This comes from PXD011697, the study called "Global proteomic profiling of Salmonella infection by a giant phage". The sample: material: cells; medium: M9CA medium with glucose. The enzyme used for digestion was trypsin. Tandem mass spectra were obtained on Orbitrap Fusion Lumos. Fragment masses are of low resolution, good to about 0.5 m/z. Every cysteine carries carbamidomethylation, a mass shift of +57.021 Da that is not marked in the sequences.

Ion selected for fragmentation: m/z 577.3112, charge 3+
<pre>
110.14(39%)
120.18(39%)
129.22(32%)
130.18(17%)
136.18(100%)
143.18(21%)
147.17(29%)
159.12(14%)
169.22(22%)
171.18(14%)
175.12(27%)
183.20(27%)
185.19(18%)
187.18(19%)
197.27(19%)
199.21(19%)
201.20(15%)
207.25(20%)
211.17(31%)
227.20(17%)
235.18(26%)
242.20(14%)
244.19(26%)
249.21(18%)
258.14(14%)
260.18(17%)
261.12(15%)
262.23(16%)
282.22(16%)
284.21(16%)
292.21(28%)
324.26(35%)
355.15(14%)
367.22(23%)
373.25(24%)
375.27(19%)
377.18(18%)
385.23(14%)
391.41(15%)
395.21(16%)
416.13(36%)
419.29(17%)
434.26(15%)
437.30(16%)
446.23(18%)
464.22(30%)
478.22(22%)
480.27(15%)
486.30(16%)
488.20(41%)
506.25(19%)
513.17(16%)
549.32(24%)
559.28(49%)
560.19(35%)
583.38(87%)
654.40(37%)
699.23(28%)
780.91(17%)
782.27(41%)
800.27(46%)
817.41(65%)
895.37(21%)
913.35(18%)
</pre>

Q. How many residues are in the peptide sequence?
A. Residues: 15.

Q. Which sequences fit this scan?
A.
1) YDHPGETIYAPLLLK [almost certain]

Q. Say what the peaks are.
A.
Imm-H	110.14
Imm-Y	136.18
y1	147.17
y3^2+	187.18
y2-H2O	242.20
y2	260.18
y5^2+	292.21
y3	373.25
b3	416.13
y4	486.30
b4	513.17
y5	583.38
y6	654.40
b6	699.23
b7-H2O	782.27
b7	800.27
y7	817.41
b8-H2O	895.37
b8	913.35

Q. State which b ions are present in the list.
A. b3, b4, b6, b7 and b8.

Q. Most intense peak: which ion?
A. What appears at m/z 136.18 is Imm-Y, namely the immonium ion of tyrosine.

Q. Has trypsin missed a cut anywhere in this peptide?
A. Zero.

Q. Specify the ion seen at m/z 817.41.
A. m/z 817.41 is assigned as y7, that is, the last 7 residues (YAPLLLK), charge 1+.